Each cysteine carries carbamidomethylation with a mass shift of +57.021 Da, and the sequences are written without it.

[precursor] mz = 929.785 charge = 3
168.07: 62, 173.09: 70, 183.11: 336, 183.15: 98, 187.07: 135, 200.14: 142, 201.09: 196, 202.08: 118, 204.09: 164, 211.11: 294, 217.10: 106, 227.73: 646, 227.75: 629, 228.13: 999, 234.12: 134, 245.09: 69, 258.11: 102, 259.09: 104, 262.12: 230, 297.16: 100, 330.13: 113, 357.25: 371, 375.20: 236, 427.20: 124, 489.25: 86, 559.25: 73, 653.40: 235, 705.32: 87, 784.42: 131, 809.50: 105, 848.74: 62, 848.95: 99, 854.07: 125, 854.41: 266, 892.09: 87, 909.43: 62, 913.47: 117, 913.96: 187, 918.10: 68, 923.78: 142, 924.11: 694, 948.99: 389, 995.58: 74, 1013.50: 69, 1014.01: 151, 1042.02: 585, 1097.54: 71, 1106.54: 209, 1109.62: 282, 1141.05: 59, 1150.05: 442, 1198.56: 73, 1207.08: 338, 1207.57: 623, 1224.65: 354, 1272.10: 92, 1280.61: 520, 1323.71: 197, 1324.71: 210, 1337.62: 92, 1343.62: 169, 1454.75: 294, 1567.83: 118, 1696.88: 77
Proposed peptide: LNFNSEGEAEELMVDNWRPAQPLK (confidence 99%)
Mods: none
Calculated monoisotopic mass: 2786.3334 Da
Intensity explained: 80%
Bond coverage: 19 of 23
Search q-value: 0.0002
Interpreted peaks:
internal EA-CO: 173.09
internal EG: 187.07
a2: 200.14
internal EA: 201.09
internal NS: 202.08
b2-NH3: 211.11
b2: 228.13
internal NF-CO: 234.12
internal GEA: 258.11
internal EE: 259.09
internal NF: 262.12
internal PAQ: 297.16
internal EAE: 330.13
y3: 357.25
b3: 375.20
b4: 489.25
b5-NH3: 559.25
y6: 653.40
b6: 705.32
y13++: 784.42
y7: 809.50
y14++: 848.95
y22+++: 854.07
y22+++ iso1: 854.41
y23+++: 892.09
y15++: 913.47
y15++ iso1: 913.96
p-H2O+++: 923.78
p-NH3+++: 924.11
y16++: 948.99
y8: 995.58
y17++: 1013.50
y17++ iso1: 1014.01
y18++: 1042.02
y19-H2O++: 1097.54
y19++: 1106.54
y9: 1109.62
y20-H2O++: 1141.05
y20++: 1150.05
y21-NH3++: 1198.56
y21++: 1207.08
y21++ iso1: 1207.57
y10: 1224.65
y22-NH3++: 1272.10
y22++: 1280.61
y11: 1323.71
y11 iso1: 1324.71
y12: 1454.75
y13: 1567.83
y14: 1696.88

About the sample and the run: Digestion protease: trypsin. The spectra were recorded with HCD fragmentation.